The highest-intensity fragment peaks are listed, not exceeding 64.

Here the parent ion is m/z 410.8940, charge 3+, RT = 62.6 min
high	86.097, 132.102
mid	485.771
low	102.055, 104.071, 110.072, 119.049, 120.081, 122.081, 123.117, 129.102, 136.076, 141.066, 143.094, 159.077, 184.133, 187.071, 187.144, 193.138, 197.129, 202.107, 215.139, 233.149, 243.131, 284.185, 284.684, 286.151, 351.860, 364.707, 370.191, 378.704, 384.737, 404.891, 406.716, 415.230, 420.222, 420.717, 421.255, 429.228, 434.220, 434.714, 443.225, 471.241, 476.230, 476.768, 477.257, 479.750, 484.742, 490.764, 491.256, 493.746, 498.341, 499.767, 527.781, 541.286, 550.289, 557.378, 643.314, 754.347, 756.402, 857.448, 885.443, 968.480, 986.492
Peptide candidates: {"REKDNLELTL": "99%"}
Modified residues: none
Elemental formula: C52H91N15O19
Theoretical neutral mass: 1229.6616 Da
Mass error: -1.1 ppm
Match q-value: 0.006
Source protein: Centrosomal protein of 152 kDa (CEP152, O94986)
Taxon: Homo sapiens
Observed mass: 1229.660 Da
Stretches of unproven order: R1-E2, K3-N5
Fragment matches: immonium L/I = 86.097; immonium E = 102.055; y1 = 132.102; y2-18 = 215.139; y2 = 233.149; b2 = 286.151; b6-17^2+ = 370.191; b6^2+ = 378.704; precursor-18^3+ = 404.891; b7-18^2+ = 434.220; b7-17^2+ = 434.714; b7^2+ = 443.225; b8-18^2+ = 490.764; b8-17^2+ = 491.256; b8^2+ = 499.767; b9-18^2+ = 541.286; b9^2+ = 550.289; b5 = 643.314; b6 = 756.402; a7 = 857.448; b7 = 885.443

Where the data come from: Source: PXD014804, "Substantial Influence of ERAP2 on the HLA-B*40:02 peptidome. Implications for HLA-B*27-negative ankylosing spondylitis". This sample is of Homo sapiens origin. Sample conditions: strain: HMy2.C1R transfected with HLA-B*40:02; material: B lymphoblastoid cells; extract: HLA class I-bound peptides (W6/32 immunoaffinity, acid elution). Was there a digestion step? No, the peptides were measured without protease treatment. For these measurements the instrument was Q Exactive and fragmentation was done by HCD.